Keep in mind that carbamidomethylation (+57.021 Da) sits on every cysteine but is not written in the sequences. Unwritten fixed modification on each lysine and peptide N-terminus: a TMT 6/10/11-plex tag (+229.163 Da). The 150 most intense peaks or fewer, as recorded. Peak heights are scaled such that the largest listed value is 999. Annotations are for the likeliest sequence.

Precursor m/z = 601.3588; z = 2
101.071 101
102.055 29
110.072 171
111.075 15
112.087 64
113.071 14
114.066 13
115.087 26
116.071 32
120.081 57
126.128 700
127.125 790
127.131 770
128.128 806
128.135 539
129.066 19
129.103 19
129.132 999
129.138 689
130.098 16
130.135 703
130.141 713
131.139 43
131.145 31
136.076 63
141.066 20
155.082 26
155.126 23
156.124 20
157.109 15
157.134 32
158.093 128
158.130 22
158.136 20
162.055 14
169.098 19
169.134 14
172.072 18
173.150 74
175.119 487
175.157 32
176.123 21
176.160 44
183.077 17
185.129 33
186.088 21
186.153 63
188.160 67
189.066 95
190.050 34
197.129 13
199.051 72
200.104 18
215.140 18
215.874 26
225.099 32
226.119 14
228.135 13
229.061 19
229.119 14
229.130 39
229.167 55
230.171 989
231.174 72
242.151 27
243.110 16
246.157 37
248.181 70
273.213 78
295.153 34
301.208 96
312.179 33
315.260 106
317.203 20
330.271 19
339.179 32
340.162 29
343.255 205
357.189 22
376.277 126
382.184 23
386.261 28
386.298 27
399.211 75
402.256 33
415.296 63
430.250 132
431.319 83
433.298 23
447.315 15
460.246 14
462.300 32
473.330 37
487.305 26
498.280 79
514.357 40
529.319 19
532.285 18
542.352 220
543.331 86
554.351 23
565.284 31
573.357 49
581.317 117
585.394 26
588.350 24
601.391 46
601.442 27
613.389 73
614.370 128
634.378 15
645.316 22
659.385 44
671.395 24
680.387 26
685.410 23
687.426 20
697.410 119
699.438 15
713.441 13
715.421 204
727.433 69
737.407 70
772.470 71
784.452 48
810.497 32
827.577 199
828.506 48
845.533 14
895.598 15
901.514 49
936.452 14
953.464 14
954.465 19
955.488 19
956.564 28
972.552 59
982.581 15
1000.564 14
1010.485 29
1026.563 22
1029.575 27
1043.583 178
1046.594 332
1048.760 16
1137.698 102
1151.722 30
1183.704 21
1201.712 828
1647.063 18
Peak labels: 175.119 y1 +R, 246.157 y2 +A, 487.305 y4 +LQ, 588.350 y5 +T, 659.385 y6 +A, 772.470 y7 +L, 901.514 y8 +E, 301.208 b1 +A, 430.250 b2 +E, 543.331 b3 +L, 614.370 b4 +A, 715.421 b5 +T, 828.506 b6 +L, 956.564 b7 +Q, 157.109 y1-H2O, 158.093 y1-NH3, 229.130 y2-NH3, 357.189 y3-NH3, 697.410 b5-H2O, 810.497 b6-H2O, 273.213 a1, 402.256 a2, 687.426 a5, 1201.712 prec, 101.071 imm. Q, 102.055 imm. E, 112.087 imm. R-NH3, 230.171 intact tag, 126.128 reporter ion, 127.125 reporter ion, 127.131 reporter ion, 128.128 reporter ion, 128.135 reporter ion, 129.132 reporter ion, 129.138 reporter ion, 130.135 reporter ion, 130.141 reporter ion, 131.139 reporter ion, 131.145 reporter ion, 176.123 y1 isotope, 231.174 intact tag isotope
Leading candidate: AELATLQAR
P(correct): 0.99
PTMs: only the fixed ones | Theoretical neutral mass: 1200.7029 Da | Matched intensity: 69% | Protein: Centrosomal protein of 131 kDa (CEP131, Q9UPN4) | Residues: 1020-1028 | Protein's organism: Homo sapiens | Neutral mass: 1200.703 Da

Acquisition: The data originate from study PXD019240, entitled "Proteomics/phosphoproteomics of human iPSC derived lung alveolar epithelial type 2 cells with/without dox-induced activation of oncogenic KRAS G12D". Sample organism: Homo sapiens. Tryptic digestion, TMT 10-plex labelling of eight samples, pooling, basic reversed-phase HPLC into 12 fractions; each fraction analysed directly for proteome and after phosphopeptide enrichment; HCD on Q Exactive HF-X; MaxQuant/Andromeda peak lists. Sample conditions: strain: iPSC line with NKX2-1 GFP and SFTPC tdTomato reporters; material: iPSC-derived alveolar epithelial type 2 cells; genotype: doxycycline-inducible KRAS G12D in AAVS1; extract: whole proteome; tmt mix: doxycycline vs vehicle. The proteins underwent trypsin digestion. MS used: Q Exactive HF-X. Note that fragments of known charge are reported as if singly charged.